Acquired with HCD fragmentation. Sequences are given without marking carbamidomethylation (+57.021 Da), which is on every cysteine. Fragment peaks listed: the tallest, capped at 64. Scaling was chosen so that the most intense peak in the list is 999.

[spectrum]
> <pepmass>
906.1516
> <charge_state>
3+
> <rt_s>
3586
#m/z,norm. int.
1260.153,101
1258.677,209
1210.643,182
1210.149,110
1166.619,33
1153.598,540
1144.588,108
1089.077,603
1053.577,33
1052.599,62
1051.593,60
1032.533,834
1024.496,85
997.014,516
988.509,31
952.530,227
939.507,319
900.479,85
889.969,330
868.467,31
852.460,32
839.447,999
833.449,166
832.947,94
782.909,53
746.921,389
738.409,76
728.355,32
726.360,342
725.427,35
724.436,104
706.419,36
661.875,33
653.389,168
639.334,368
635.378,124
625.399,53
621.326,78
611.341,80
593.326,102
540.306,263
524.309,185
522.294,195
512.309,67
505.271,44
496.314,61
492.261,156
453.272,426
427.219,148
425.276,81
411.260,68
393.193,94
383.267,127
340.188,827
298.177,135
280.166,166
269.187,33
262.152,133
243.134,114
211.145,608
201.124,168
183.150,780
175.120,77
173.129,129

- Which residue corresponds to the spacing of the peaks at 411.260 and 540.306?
  It works out to 129.046, which fits glutamate (E) (residue mass 129.043).

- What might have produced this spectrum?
  LSPLELADVNGDGLRDVLLSFVMSR, high, 99%

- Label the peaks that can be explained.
  a2 = 173.129, y1 = 175.120, internal PL-CO = 183.150, b2 = 201.124, internal PL = 211.145, internal LE = 243.134, y2 = 262.152, b3-H2O = 280.166, b3 = 298.177, internal PLE = 340.188, a4 = 383.267, y3 = 393.193, b4 = 411.260, internal SPLE = 427.219, internal PLEL = 453.272, y4 = 492.261, a5 = 512.309, b5-H2O = 522.294, internal PLELA = 524.309, b5 = 540.306, y5-H2O = 621.326, a6 = 625.399, b6-H2O = 635.378, y5 = 639.334, b6 = 653.389, y11²⁺ = 661.875, b7-H2O = 706.419, y6 = 726.360, y13-NH3²⁺ = 738.409, y13²⁺ = 746.921, y15²⁺ = 832.947, y15²⁺ isotope = 833.449, b8 = 839.447, y16²⁺ = 889.969, precursor-NH3³⁺ = 900.479, b18²⁺ = 939.507, y8 = 952.530, y18-NH3²⁺ = 988.509, y18²⁺ = 997.014, y19²⁺ = 1032.533, y9 = 1051.593, y9 isotope = 1052.599, y20²⁺ = 1089.077, y21-H2O²⁺ = 1144.588, y21²⁺ = 1153.598, y10 = 1166.619, y22²⁺ = 1210.149, y22²⁺ isotope = 1210.643, y23²⁺ = 1258.677

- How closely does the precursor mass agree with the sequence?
  Against the calculated m/z of 906.1495, the error is +2.4 ppm.

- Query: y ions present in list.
  y1, y2, y3, y4, y5, y6, y8, y9, y10, y11, y13, y15, y16, y18, y19, y20, y21, y22 and y23.

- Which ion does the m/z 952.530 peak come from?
  That's y8 at m/z 952.530, in other words the last 8 residues (LLSFVMSR), charge 1+.